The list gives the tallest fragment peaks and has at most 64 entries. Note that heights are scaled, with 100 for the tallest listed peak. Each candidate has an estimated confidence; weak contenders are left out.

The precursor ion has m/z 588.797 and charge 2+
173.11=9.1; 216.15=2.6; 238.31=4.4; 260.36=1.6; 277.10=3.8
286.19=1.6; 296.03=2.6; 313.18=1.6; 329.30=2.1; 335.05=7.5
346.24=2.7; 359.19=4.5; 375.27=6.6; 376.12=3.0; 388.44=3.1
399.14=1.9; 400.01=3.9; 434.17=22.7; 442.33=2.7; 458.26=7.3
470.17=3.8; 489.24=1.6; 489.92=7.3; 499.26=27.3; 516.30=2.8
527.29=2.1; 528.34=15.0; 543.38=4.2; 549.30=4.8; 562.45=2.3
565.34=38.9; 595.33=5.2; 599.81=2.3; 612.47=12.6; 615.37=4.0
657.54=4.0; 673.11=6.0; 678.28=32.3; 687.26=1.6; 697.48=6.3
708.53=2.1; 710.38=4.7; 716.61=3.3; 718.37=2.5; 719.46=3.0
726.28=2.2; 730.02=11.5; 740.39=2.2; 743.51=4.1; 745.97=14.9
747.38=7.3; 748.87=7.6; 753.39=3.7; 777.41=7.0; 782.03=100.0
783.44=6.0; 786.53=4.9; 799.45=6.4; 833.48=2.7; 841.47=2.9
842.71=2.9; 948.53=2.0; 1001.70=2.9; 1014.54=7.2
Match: [+27.9949]-SLGNVIMVC[+57.0215]R
Estimated confidence: 90%
Not ruled out: nothing close
PTMs: formylation on the N-terminus and carbamidomethylation on C9; Molecular formula: C48H85N15O15S2; Backbone bonds with an ion: 6 of 9; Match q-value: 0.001; Precursor neutral mass: 1175.579 Da
Annotated peaks:
  335.05 y2
  434.17 y3
  565.34 y4
  678.28 y5
  777.41 y6
  286.19 b3
  499.26 b5
  612.47 b6
  743.51 b7
  595.33 b6-NH3
  726.28 b7-NH3

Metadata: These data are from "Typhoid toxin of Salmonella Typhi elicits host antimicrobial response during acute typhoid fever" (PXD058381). The sample was taken from Homo sapiens. Conditions of this sample: material: blood plasma, immunodepleted of 14 abundant proteins. Digestion was done with trypsin. Acquisition details: instrument LTQ Orbitrap Elite, fragmentation CID. MS2 resolution: low (0.5 m/z tolerance).